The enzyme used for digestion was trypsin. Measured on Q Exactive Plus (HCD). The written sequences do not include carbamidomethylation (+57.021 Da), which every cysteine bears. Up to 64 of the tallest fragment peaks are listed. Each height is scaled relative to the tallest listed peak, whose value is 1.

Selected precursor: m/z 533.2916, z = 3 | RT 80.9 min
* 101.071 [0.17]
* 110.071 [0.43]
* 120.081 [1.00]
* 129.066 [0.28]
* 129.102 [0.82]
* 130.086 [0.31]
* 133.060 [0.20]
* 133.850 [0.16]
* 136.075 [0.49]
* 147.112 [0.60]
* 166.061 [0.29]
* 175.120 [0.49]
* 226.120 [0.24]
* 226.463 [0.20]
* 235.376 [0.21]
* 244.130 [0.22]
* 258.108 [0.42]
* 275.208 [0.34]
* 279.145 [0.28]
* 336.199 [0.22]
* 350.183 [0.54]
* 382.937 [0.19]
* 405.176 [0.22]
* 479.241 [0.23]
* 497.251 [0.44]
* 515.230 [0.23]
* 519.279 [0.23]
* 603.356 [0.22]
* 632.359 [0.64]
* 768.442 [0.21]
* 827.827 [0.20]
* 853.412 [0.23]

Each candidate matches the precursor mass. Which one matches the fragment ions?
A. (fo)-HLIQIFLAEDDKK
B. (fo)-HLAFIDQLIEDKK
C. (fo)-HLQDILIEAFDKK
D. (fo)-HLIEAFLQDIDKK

B.

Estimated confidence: highly likely, 90%
Interpreted peaks: 147.112 (y(1)) | 275.208 (y(2)) | 519.279 (y(4)) | 632.359 (y(5)) | 166.061 (b(1)) | 279.145 (b(2)) | 350.183 (b(3)) | 497.251 (b(4)) | 853.412 (b(7)) | 129.102 (y(1)-H2O) | 130.086 (y(1)-NH3) | 479.241 (b(4)-H2O) | 244.130 (int(DK)) | 101.071 (immonium Q) | 110.071 (immonium H) | 120.081 (immonium F)